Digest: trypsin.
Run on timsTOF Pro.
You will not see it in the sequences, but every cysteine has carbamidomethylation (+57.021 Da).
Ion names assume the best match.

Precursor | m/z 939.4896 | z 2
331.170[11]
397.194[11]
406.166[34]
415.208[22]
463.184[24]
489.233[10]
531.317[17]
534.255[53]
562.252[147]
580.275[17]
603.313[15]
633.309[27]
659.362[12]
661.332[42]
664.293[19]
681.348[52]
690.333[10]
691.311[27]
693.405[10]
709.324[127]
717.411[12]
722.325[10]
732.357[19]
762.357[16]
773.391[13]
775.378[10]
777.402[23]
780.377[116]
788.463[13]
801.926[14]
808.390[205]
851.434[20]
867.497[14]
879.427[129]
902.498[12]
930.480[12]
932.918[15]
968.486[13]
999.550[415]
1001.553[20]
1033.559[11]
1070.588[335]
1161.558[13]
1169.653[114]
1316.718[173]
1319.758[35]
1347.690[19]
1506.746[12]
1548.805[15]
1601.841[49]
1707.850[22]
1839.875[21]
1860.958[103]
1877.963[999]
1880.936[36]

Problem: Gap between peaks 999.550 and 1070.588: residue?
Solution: The gap amounts to 71.038; the matching residue is alanine (A) at residue mass 71.037.

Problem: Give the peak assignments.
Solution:
  531.32 y5
  717.41 y7 +SV
  788.46 y8 +A
  902.50 y9 +N
  999.55 y10 +P
  1070.59 y11 +A
  1169.65 y12 +V
  1316.72 y13 +F
  1601.84 y16 +EGV
  406.17 b3 +FEE
  463.18 b4 +G
  562.25 b5 +V
  709.32 b6 +F
  808.39 b7 +V
  879.43 b8 +A
  1161.56 b11 +PNA
  691.31 b6-H2O
  534.26 a5
  851.43 a8
  930.48 precursor-H2O²⁺
  1877.96 precursor

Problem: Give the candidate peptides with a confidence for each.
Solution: FEEGVFVAPNASVIGDVK
Probability correct: 99%

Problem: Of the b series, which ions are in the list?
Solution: b3, b4, b5, b6, b7, b8 and b11.

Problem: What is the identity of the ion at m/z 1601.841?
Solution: The peak at m/z 1601.841 is the ion y16, which here means the last 16 residues (EGVFVAPNASVIGDVK), charge 1+.

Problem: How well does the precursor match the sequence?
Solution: Taking 939.4858 as the calculated m/z, the error equals +4.0 ppm.